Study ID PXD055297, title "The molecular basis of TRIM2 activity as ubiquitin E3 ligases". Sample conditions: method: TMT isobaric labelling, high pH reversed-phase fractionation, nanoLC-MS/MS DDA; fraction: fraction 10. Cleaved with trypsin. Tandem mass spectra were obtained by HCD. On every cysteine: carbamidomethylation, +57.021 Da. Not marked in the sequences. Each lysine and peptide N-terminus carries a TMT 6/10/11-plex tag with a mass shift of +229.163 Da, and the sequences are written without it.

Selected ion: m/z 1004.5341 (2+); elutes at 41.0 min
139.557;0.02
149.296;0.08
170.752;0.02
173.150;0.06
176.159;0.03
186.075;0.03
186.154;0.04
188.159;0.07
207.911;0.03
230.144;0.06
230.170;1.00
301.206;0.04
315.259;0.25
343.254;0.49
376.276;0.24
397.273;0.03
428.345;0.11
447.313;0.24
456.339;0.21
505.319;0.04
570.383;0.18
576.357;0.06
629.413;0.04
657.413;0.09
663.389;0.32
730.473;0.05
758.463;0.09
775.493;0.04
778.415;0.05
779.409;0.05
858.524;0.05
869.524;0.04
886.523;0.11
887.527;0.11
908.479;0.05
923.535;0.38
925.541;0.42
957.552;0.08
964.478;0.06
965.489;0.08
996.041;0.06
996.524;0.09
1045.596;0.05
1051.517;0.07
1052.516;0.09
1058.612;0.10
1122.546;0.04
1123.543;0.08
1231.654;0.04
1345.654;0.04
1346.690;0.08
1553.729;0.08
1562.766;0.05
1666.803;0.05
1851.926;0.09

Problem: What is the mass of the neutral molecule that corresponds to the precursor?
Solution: Computed: 2007.054 Da. Method: (m/z − 1.00728) × 2.

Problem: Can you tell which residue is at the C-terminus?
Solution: Lysine, written K.

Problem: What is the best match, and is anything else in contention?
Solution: LINSTQASGEDSEAK
Reliability: near certain

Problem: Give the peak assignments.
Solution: 230.170 [whole tag]; 315.259 [a1+]; 343.254 [b1+]; 376.276 [y1+]; 428.345 [a2+]; 447.313 [y2+]; 456.339 [b2+]; 570.383 [b3+]; 576.357 [y3+]; 657.413 [b4+]; 663.389 [y4+]; 758.463 [b5+]; 778.415 [y5+]; 858.524 [a6+]; 886.523 [b6+]; 887.527 [b6+ M+1]; 957.552 [b7+]; 964.478 [y7+]; 1051.517 [y8+]; 1052.516 [y8+ M+1]; 1122.546 [y9+]

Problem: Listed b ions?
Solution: b1, b2, b3, b4, b5, b6 and b7.

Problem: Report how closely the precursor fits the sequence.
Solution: Calc. m/z 1004.5336, error +0.5 ppm.